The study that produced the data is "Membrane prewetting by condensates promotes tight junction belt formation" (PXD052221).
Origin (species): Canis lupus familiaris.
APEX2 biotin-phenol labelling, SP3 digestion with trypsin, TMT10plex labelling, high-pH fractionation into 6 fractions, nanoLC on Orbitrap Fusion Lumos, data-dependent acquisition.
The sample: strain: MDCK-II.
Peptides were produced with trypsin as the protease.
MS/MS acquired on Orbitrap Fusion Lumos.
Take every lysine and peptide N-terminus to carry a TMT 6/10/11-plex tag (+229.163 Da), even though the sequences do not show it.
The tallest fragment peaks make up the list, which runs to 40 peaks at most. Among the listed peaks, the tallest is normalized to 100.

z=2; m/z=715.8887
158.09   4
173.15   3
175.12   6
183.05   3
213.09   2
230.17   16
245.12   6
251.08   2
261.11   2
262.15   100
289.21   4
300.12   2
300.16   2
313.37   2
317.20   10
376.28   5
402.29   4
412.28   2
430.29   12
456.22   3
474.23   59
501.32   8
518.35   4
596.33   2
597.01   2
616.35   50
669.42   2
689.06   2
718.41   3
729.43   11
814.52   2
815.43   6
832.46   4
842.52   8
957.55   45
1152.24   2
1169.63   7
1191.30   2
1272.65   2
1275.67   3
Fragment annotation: 175.12: y1 +R | 262.15: y2 +S | 474.23: y4 +PD | 815.43: y7 +ILD | 317.20: b1 +S | 430.29: b2 +L | 501.32: b3 +A | 616.35: b4 +D | 729.43: b5 +I | 842.52: b6 +L | 957.55: b7 +D | 1169.63: b9 +PD | 158.09: y1-17 | 245.12: y2-17 | 456.22: y4-18 | 412.28: b2-18 | 289.21: a1 | 402.29: a2 | 814.52: a6 | 213.09: DP internal | 300.12: PDS internal | 300.16: LAD internal | 230.17: whole tag
Best match: SLADILDPDSR (confidence 0.99)
Mods: only the fixed ones
Chemical formula: C58[13C]4H104N15[15N]O22
Monoisotopic mass: 1429.7616 Da
Mass error: +0.9 ppm
Intensity explained: 89%
Cleavages seen: 9 of 10
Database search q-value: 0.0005
Measured neutral mass: 1429.763 Da
Order not fixed by the main ion series: P8-D9